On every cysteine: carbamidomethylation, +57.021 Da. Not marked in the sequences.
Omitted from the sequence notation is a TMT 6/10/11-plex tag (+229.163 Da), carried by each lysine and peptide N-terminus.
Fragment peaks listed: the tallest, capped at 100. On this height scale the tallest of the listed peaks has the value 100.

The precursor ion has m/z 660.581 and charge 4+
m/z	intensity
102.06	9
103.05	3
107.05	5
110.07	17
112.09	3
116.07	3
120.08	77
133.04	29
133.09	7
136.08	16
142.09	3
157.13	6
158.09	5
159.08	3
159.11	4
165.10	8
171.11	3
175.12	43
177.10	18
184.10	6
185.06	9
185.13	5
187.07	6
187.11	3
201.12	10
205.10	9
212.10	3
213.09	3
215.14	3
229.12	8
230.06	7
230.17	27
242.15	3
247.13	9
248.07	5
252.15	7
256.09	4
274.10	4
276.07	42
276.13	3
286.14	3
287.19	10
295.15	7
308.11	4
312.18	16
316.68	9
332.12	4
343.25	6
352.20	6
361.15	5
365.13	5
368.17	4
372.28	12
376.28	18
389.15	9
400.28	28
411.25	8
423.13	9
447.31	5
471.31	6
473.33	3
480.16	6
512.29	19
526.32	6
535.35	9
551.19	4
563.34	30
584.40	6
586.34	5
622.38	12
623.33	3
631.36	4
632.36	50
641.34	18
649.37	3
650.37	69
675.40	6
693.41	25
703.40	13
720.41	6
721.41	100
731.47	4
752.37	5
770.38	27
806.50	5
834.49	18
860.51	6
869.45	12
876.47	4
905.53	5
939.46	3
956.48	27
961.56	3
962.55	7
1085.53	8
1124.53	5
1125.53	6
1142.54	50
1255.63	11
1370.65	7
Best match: GLYSALAGFCDIGESVEETVHR (confident, 99%)
Molecular formula: C112[13C]4H180N29[15N]O38S; Intensity explained: 83%; Protein: NAD(P)H pyrophosphatase NUDT13, mitochondrial (Nudt13, Q8JZU0); Position in protein: 223-244; Protein's organism: Mus musculus; Neutral mass: 2638.295 Da
Ions assigned:
m/z 102.06: immonium E
m/z 110.07: immonium H
m/z 112.09: immonium R-NH3
m/z 120.08: immonium F
m/z 133.04: immonium C(cam)
m/z 136.08: immonium Y
m/z 157.13: AL-CO internal
m/z 158.09: y1-NH3+
m/z 159.08: SA internal
m/z 159.11: SV-CO internal
m/z 171.11: IG internal
m/z 175.12: y1+
m/z 177.10: GF-CO internal
m/z 185.13: AL internal
m/z 187.07: GE internal
m/z 187.11: SV internal
m/z 201.12: TV internal
m/z 205.10: GF internal
m/z 229.12: DI internal
m/z 230.17: intact tag
m/z 242.15: LAG internal
m/z 248.07: CD-CO internal
m/z 256.09: GES-H2O internal
m/z 274.10: GES internal
m/z 276.07: CD internal
m/z 276.13: AGF internal
m/z 286.14: DIG internal
m/z 287.19: b1+
m/z 295.15: y2-NH3+
m/z 308.11: FC internal
m/z 312.18: y2+
m/z 365.13: GFC internal
m/z 372.28: a2+
m/z 389.15: CDI internal
m/z 400.28: b2+
m/z 411.25: y3+
m/z 423.13: FCD internal
m/z 480.16: GFCD internal
m/z 512.29: y4+
m/z 535.35: a3+
m/z 563.34: b3+
m/z 622.38: a4+
m/z 623.33: y5-H2O+
m/z 632.36: b4-H2O+
m/z 641.34: y5+
m/z 650.37: b4+
m/z 693.41: a5+
m/z 703.40: b5-H2O+
m/z 721.41: b5+
m/z 752.37: y6-H2O+
m/z 770.38: y6+
m/z 806.50: a6+
m/z 834.49: b6+
m/z 869.45: y7+
m/z 905.53: b7+
m/z 956.48: y8+
m/z 962.55: b8+
m/z 1085.53: y9+
m/z 1124.53: y10-H2O+
m/z 1125.53: y10-H2O+ iso1
m/z 1142.54: y10+
m/z 1255.63: y11+
m/z 1370.65: y12+

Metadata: The sample derives from Mus musculus. The proteins had been digested by trypsin. Run on Q Exactive HF.